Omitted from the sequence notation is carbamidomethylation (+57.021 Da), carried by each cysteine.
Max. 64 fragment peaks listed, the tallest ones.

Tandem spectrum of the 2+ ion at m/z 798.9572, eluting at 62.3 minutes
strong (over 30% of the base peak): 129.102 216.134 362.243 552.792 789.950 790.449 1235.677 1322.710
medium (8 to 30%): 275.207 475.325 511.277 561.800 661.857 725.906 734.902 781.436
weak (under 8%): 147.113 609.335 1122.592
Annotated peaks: 147.113 is y1 +K; 275.207 is y2 +K; 362.243 is y3 +S; 475.325 is y4 +L; 511.277 is b9²⁺; 1122.592 is b10 +T; 561.800 is b10²⁺; 1235.677 is b11 +L; 1322.710 is b12 +S; 661.857 is b12²⁺; 725.906 is b13²⁺ +K; 129.102 is y1-H2O; 552.792 is b10-H2O²⁺; 609.335 is b11-H2O²⁺; 789.950 is parent-H2O²⁺; 790.449 is parent-NH3²⁺; 216.134 is SK internal
Sequences that fit:
1. LHGRDEVTLTLSKK - strong, 90%
PTMs: none
Chemical formula: C69H121N21O22
Precursor mass error: +0.2 ppm
Precursor neutral mass: 1595.900 Da

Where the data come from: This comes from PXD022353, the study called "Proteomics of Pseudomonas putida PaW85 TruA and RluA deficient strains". The sample originates from Pseudomonas putida KT2440. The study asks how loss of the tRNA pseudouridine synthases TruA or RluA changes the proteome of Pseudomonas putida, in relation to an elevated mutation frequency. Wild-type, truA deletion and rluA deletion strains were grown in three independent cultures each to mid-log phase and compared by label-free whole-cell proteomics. Recorded for this sample: strain: PaW85 (KT2440 isogenic); material: whole cells; genotype: wild type; medium: M9 glucose + casamino acids; time: mid-log phase. Cleaved with trypsin. Acquisition was done on LTQ Orbitrap XL.